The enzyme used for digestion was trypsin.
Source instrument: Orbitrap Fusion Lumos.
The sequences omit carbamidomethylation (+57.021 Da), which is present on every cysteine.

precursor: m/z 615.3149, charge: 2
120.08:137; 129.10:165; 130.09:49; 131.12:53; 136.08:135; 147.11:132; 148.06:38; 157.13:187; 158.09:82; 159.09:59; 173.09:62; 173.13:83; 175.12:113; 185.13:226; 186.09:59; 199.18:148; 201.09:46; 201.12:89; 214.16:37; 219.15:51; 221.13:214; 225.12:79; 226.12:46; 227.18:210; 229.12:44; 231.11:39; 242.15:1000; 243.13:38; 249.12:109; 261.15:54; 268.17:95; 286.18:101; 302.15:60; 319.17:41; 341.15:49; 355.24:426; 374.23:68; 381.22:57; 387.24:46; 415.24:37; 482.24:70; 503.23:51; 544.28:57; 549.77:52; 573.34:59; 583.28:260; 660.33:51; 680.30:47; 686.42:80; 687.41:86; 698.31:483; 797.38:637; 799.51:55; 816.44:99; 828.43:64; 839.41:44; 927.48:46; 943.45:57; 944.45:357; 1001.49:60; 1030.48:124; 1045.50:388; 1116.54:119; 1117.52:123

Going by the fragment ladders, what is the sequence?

Precursor (2+) at m/z 615.3149: neutral mass 1228.615 Da.

y fragments, read from the C-terminus, starting with one water and one proton (19.018):
y1 175.12: +156.10 = R
y3 319.17: +144.05 = a gap that may be G + S (this step gives no order)
y4 482.24: +163.07 = Y
y5 583.28: +101.04 = T
y6 698.31: +115.03 = D
y7 797.38: +99.07 = V
y8 944.45: +147.07 = F
y9 1045.50: +101.05 = T
y10 1116.54: +71.04 = A
Spacing between the final y ion and MH+: 113.08 = L/I

b series, reading in from the N-terminus, initial value a proton (1.007):
b2 185.13: +184.12 = a gap that may be A + L/I (this step gives no order)
b3 286.18: +101.05 = T

These steps get as far as LATFVDTY<144.05>R, leaving the gaps open. L = Leu or Ile.

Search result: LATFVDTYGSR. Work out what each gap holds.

GS weighs 144.053, for the gap of 144.05.
Its calculated mass is 1228.609 Da, and the precursor gives 1228.615.

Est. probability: 0.99
Marked peaks:
175.12	y1
319.17	y3
482.24	y4
583.28	y5
698.31	y6
797.38	y7
944.45	y8
1045.50	y9
1116.54	y10
185.13	b2
286.18	b3
158.09	y1-17
302.15	y3-17
680.30	y6-18
341.15	y6-17^2
549.77	y10-18^2
268.17	b3-18
415.24	b4-18
157.13	a2
173.09	int(AT)
221.13	int(TF-28)
231.11	int(TF-18)
249.12	int(TF)
120.08	imm(F)
136.08	imm(Y)